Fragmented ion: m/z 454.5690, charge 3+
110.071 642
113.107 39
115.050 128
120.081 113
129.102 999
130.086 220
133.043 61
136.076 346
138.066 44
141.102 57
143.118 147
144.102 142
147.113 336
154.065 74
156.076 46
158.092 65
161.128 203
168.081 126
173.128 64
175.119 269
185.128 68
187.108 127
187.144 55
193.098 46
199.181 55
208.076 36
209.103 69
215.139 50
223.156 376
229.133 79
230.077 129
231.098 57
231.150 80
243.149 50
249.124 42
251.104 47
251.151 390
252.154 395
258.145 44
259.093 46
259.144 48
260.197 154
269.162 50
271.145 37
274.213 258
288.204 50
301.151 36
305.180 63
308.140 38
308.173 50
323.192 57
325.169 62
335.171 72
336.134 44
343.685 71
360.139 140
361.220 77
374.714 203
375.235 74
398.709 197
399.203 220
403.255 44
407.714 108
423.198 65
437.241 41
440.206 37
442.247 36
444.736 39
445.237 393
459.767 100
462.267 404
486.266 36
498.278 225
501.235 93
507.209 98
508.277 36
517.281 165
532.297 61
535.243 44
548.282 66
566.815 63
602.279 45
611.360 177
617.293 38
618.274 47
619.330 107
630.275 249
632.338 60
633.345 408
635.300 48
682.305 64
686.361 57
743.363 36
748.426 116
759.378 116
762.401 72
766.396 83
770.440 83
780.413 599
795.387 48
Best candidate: GGDVDGIHIHSVR (99%)
Mass error: +0.3 ppm
Backbone bonds with an ion: 9 of 12
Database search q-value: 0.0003
Stretches of unproven order: G6-I7, S11-V12
Matched peaks: {"175.12": "y1+", "361.22": "y3+", "498.28": "y4+", "611.36": "y5+", "748.43": "y6+", "374.71": "y6++", "459.77": "y8++", "517.28": "y9++", "566.82": "y10++", "115.05": "b2+", "230.08": "b3+", "158.09": "y1-NH3+", "508.28": "y9-H2O++", "110.07": "imm. H"}

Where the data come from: The proteins underwent trypsin digestion. MS/MS on Orbitrap Exploris 480, fragmentation by HCD.